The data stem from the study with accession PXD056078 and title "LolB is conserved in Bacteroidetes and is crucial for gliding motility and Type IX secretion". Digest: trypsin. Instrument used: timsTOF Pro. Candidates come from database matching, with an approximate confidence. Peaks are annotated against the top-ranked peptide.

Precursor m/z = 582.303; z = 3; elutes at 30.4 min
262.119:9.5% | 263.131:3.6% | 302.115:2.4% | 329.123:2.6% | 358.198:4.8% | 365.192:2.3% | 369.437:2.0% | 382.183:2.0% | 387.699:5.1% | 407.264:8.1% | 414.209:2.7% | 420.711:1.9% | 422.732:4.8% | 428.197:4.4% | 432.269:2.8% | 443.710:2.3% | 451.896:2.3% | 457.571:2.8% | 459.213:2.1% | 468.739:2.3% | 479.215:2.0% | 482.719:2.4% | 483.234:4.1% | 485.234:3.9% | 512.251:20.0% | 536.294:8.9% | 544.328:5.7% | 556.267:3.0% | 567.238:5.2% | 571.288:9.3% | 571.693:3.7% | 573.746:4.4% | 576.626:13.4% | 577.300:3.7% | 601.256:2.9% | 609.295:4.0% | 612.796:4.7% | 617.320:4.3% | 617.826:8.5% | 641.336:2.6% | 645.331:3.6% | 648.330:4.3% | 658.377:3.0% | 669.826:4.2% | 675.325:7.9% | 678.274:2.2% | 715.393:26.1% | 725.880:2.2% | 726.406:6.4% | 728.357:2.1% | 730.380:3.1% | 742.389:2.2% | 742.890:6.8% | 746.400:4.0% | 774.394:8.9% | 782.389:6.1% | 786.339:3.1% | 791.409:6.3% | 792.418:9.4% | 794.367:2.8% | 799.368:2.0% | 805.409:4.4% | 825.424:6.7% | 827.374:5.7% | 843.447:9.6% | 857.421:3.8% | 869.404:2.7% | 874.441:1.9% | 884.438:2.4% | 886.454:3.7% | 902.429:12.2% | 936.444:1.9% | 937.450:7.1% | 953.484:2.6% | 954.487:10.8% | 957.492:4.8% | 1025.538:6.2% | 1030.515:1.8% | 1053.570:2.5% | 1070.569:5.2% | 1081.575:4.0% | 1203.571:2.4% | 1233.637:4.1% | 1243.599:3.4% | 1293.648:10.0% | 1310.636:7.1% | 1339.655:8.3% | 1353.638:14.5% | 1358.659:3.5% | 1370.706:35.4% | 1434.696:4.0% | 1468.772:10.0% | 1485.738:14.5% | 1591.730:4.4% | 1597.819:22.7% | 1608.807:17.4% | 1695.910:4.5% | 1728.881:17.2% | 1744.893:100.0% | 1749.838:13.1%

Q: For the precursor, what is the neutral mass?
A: 1743.887 Da = 3 × (m/z − 1.00728).

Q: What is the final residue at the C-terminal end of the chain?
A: Lysine [K].

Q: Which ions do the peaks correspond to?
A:
y3 +FLK: 407.264
y4 +H: 544.328
y5 +N: 658.377
y6 +G: 715.393
y6^2+: 358.198
y7 +Q: 843.447
y9 +VQ: 1070.569
y10 +Y: 1233.637
y10^2+: 617.320
y11 +H: 1370.706
y11^3+: 457.571
y12^2+ +I: 742.389
y13 +N: 1597.819
b2 +FN: 262.119
b5 +IHY: 675.325
b6 +V: 774.394
b6^2+: 387.699
b8 +QQ: 1030.515
b11^2+ +GNH: 669.826
y5-NH3: 641.336
y8-NH3: 954.487
b7-H2O: 884.438
a6: 746.400
precursor-NH3^3+: 576.626
precursor: 1744.893
internal NIH: 365.192

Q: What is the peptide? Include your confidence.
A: FNIHYVQQGNHFLK, very strong